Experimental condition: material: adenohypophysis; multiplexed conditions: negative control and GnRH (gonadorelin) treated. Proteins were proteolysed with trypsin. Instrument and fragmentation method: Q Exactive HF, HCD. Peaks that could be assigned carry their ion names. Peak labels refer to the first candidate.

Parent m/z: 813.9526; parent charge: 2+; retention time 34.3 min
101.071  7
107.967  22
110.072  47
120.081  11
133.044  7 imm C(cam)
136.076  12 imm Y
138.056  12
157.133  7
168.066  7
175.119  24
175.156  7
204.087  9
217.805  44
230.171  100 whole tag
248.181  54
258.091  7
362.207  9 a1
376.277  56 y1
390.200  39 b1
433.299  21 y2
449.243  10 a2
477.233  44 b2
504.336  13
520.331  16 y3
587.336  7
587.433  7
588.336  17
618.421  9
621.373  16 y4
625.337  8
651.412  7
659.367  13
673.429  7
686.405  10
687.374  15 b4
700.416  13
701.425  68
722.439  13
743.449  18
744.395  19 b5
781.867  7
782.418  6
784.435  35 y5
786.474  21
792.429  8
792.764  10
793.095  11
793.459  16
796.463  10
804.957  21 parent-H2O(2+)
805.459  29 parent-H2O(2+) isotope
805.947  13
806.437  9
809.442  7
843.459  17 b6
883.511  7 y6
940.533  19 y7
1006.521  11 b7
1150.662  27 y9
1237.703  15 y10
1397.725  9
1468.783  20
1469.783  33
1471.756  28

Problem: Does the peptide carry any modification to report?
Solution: Yes, the peptide is modified: a TMT 6/10/11-plex tag on the N-terminus, carbamidomethylation on C1 and a TMT 6/10/11-plex tag on K11.

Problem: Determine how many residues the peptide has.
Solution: Residue count: 11.

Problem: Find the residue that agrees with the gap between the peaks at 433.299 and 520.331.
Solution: Spacing 87.032 -> serine (S), residue mass 87.032.

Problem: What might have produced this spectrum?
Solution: [+229.1629]-C[+57.0215]SPIGVYTSGK[+229.1629]
Match confidence: 99%

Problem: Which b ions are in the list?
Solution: b1, b2, b4, b5, b6 and b7.

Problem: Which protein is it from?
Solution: DNA replication licensing factor MCM5 (Mcm5, A0ABK0M285), residues 397 to 407 (other genes whose proteins hold it: 1).